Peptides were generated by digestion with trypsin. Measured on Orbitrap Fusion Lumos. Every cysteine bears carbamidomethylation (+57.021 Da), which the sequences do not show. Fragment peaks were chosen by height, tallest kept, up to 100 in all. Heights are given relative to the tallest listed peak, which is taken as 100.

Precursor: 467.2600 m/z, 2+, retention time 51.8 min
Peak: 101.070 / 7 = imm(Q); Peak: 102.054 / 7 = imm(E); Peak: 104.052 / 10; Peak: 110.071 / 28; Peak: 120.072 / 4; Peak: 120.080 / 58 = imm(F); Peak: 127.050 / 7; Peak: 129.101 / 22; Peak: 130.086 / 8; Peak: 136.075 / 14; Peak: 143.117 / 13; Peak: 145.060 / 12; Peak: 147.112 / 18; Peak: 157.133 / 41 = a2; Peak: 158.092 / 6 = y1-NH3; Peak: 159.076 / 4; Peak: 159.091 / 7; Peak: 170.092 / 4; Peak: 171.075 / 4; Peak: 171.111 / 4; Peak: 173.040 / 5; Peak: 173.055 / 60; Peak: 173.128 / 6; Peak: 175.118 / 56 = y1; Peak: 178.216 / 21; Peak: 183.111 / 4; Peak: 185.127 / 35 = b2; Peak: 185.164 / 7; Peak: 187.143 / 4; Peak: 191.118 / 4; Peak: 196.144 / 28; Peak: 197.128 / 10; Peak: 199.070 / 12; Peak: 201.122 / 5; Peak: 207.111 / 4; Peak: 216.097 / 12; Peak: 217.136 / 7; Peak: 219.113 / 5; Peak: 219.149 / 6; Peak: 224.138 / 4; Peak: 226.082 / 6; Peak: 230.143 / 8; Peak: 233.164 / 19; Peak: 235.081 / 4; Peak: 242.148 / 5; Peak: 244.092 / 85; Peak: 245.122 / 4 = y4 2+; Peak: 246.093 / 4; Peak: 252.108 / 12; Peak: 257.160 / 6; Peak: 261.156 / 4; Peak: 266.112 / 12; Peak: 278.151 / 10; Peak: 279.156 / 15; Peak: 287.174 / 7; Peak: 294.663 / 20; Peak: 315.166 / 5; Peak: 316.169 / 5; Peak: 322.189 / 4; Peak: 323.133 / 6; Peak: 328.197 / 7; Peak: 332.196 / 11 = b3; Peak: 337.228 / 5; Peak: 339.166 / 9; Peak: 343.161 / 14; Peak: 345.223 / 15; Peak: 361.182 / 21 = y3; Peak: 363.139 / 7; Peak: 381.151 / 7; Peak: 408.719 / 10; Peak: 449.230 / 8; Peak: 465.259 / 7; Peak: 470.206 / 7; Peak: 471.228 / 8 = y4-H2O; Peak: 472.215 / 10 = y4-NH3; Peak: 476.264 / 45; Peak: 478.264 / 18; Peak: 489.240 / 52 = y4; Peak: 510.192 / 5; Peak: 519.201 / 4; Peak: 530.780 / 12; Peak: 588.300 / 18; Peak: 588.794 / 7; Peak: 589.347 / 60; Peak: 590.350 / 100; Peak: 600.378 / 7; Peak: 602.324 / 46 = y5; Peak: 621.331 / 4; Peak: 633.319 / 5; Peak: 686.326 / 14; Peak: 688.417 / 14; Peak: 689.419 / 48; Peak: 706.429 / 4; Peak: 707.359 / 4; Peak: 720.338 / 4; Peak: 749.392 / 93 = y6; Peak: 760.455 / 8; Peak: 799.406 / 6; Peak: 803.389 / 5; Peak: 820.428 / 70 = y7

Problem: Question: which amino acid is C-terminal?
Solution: Residue: arginine (R).

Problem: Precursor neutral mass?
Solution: 932.505 Da, which is the difference m/z − 1.00728 multiplied by 2.

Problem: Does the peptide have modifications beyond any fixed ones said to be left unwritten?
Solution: No, none to report.

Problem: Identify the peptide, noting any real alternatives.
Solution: {"IAFLQGER": "secure"}

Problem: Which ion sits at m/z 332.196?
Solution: The ion b3 accounts for m/z 332.196: the first 3 residues (IAF), charge 1+.

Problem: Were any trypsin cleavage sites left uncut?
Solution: None present.

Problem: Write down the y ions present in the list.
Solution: y1, y3, y4, y5, y6 and y7.

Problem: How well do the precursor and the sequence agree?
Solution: We calculate m/z 467.2613, so the error is -2.7 ppm.